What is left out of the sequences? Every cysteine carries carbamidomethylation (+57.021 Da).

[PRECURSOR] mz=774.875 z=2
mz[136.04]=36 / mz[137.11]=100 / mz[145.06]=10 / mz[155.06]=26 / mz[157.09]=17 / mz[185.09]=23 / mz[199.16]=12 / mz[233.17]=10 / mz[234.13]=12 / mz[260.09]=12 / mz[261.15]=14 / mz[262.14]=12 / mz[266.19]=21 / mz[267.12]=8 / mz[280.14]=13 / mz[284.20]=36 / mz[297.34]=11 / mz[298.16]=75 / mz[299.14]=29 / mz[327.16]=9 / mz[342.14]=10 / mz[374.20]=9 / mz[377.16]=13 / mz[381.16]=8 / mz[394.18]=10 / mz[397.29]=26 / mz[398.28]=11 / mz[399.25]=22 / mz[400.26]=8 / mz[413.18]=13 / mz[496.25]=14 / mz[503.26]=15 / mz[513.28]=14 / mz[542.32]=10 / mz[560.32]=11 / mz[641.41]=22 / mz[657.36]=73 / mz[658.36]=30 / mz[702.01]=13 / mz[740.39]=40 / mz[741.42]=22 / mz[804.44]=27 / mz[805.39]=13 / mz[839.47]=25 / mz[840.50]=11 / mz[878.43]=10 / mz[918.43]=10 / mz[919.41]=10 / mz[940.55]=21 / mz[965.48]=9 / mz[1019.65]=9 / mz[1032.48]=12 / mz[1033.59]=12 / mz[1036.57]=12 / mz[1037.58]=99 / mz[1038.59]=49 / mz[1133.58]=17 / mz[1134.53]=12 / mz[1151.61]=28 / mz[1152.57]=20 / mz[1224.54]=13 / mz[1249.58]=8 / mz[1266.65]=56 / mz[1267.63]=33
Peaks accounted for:
155.06 → y1
284.20 → y2
397.29 → y3
560.32 → y4
657.36 → y5
804.44 → y6
918.43 → y7
1032.48 → y8
1133.58 → y9
157.09 → b2
137.11 → y1-H2O
266.19 → y2-H2O
542.32 → y4-H2O
136.04 → imm Y
658.36 → y5 13C
805.39 → y6 13C
Best candidate: VGSGDTNNFPYLEK[+8.0142]
Reliability: very strong
Could also be: none
Calculated mass: 1547.7347 Da; Bond coverage: 10 of 13; Protein match: N-acetylneuraminate-9-phosphate synthase (NANS, Q9NR45); Residues: 132-145; Protein's organism: Homo sapiens; Neutral mass: 1547.735 Da

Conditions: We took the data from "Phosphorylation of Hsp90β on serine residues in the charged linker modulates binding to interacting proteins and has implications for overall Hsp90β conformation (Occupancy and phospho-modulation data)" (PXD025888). The sample was taken from Homo sapiens. The spectra were recorded on Orbitrap Fusion. Fragments were measured at unit resolution, so match them within 0.5 m/z.